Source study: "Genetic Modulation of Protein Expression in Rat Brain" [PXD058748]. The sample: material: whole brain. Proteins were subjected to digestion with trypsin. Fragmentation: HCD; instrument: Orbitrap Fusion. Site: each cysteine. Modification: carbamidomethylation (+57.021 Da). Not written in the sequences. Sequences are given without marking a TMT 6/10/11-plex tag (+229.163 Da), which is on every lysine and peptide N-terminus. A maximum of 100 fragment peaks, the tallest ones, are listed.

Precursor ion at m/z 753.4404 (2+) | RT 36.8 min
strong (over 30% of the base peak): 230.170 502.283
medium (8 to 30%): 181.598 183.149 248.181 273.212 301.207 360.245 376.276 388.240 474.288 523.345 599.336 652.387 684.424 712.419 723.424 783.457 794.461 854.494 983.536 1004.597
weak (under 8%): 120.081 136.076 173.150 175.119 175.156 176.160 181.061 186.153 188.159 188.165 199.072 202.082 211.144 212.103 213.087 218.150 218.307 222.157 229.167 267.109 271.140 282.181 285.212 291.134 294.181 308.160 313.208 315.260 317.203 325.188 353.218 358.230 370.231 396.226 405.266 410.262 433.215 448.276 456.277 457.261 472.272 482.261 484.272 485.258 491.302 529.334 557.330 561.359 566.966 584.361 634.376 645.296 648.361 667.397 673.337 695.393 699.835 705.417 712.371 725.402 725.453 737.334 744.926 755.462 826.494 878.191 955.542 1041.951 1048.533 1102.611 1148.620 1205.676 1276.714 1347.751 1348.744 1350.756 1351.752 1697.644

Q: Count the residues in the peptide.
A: It contains 10 residues.

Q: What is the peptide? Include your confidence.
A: ASNPLAAEFK (confidence 99%)

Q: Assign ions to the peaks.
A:
- 120.081: immonium F
- 183.149: internal-PL-CO
- 202.082: internal-SN
- 211.144: internal-PL
- 212.103: internal-NP
- 230.170: cleaved tag
- 273.212: a1
- 282.181: internal-PLA
- 301.207: b1
- 325.188: internal-NPL
- 353.218: internal-PLAA
- 360.245: a2
- 370.231: b2-H2O
- 376.276: y1
- 388.240: b2
- 396.226: internal-NPLA
- 474.288: a3
- 482.261: internal-PLAAE
- 484.272: b3-H2O
- 485.258: b3-NH3
- 502.283: b3
- 523.345: y2
- 599.336: b4
- 634.376: y3-H2O
- 652.387: y3
- 684.424: a5
- 695.393: b5-NH3
- 705.417: y4-H2O
- 712.419: b5
- 723.424: y4
- 744.926: prec-NH3(2+)
- 755.462: a6
- 783.457: b6
- 794.461: y5
- 826.494: a7
- 854.494: b7
- 955.542: a8
- 983.536: b8
- 1004.597: y7
- 1205.676: y9

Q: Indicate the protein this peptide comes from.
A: Rho guanine nucleotide exchange factor 11 (Arhgef11, Q9ES67), residues 956 to 965.